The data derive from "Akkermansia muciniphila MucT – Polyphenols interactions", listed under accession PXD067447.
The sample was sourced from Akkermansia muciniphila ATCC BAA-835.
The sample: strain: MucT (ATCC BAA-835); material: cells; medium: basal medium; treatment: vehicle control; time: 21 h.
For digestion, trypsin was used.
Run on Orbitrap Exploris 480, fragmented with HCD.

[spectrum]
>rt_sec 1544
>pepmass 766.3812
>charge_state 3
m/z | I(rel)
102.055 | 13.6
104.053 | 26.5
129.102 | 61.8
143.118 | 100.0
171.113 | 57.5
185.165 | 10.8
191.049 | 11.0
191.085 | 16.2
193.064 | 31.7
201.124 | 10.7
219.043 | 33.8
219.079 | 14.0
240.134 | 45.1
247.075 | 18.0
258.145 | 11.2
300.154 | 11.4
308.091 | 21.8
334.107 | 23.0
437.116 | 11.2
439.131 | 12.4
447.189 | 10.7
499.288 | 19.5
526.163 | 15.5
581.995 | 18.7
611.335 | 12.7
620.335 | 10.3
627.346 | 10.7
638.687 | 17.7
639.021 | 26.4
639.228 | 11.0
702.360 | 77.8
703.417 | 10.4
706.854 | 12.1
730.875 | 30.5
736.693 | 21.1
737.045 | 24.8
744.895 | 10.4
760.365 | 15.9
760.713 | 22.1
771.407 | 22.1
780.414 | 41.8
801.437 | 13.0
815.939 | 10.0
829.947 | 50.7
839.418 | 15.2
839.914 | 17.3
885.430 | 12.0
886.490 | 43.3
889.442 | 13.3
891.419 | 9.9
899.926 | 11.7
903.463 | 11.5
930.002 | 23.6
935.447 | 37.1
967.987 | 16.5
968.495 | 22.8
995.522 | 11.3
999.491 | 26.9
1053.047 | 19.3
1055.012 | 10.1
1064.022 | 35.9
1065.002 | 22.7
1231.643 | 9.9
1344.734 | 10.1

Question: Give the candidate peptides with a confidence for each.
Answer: AVEKAQEEFRSGKVVLSMDCA, 0.99

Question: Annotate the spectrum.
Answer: 143.118 (a2); 171.113 (b2); 829.947 (b15²⁺); 240.134 (internal EK-H2O); 886.490 (b16²⁺); 780.414 (b14²⁺); 935.447 (y17²⁺); 1064.022 (y19²⁺); 219.043 (internal DC); 193.064 (y2); 730.875 (b13²⁺); 999.491 (y18²⁺); 104.053 (immonium M); 930.002 (b17²⁺); 334.107 (internal SMD); 771.407 (b14-H2O²⁺); 760.713 (precursor-NH3³⁺); 308.091 (y3); 499.288 (b5); 1053.047 (b19²⁺); 247.075 (internal MD); 191.085 (internal SM-CO); 526.163 (y5); 219.079 (internal SM); 102.055 (immonium E); 439.131 (y4); 706.854 (y13²⁺); 885.430 (b8); 899.926 (y16²⁺); 300.154 (b3); 995.522 (b18²⁺); 437.116 (internal SMDC); 258.145 (internal EK); 191.049 (internal DC-CO); 447.189 (internal LSMD); 201.124 (internal LS); 627.346 (b6); 1055.012 (y19-H2O²⁺); 891.419 (y16-NH3²⁺)

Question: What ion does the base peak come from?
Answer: m/z 143.118 is identified as a2, representing the first 2 residues (AV), charge 1+, minus CO.

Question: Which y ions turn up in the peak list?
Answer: y2, y3, y4, y5, y13, y16, y17, y18 and y19.

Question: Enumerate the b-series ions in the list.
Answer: b2, b3, b5, b6, b8, b13, b14, b15, b16, b17, b18 and b19.